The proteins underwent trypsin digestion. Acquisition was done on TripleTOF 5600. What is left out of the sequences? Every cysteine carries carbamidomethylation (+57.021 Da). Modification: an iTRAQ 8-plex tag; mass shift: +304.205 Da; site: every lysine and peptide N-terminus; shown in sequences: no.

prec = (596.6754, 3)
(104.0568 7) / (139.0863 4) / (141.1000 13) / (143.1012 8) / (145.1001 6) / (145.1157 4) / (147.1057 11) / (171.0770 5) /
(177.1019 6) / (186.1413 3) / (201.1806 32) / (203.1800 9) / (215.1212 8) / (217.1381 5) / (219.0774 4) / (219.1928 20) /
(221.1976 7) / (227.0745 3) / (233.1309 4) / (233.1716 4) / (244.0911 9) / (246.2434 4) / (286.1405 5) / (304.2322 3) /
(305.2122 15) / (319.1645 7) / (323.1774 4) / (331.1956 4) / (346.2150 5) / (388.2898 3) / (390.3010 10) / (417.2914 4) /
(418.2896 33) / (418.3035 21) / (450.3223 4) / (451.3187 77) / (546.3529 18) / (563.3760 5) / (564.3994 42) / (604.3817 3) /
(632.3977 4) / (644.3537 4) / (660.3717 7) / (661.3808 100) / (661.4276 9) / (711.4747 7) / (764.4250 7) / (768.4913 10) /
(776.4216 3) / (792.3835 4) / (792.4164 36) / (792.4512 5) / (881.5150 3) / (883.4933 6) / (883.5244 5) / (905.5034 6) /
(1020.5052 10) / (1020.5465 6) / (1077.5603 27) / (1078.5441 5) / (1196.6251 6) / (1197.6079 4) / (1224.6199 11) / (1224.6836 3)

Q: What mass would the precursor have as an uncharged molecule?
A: 1787.004 Da; that is (m/z − 1.00728) times 3.

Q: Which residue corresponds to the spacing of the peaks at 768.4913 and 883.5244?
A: For a gap of 115.0331, the match is aspartate (D), with residue mass 115.0269.

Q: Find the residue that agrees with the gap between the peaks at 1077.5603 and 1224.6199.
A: That is a gap of 147.0596, so it matches phenylalanine (F) (residue mass 147.0684).

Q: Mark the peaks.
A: 451.3187 = y1+, 564.3994 = y2+, 711.4747 = y3+, 768.4913 = y4+, 883.5244 = y5+, 418.3035 = b1+, 546.3529 = b2+, 661.3808 = b3+, 792.4164 = b4+, 905.5034 = b5+, 1020.5465 = b6+, 1077.5603 = b7+, 1224.6199 = b8+, 1224.6836 = y8-H2O+, 644.3537 = b3-NH3+, 390.3010 = a1+, 764.4250 = a4+, 1196.6251 = a8+, 244.0911 = internal QD, 286.1405 = internal LDG, 305.2122 = tag ion

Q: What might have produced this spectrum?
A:
#1 LQDMLDGFIK (99%)

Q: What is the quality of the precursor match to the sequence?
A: The deviation from the calculated m/z of 596.6777 is -3.9 ppm.

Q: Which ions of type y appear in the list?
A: y1, y2, y3, y4 and y5.

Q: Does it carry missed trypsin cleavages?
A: None present.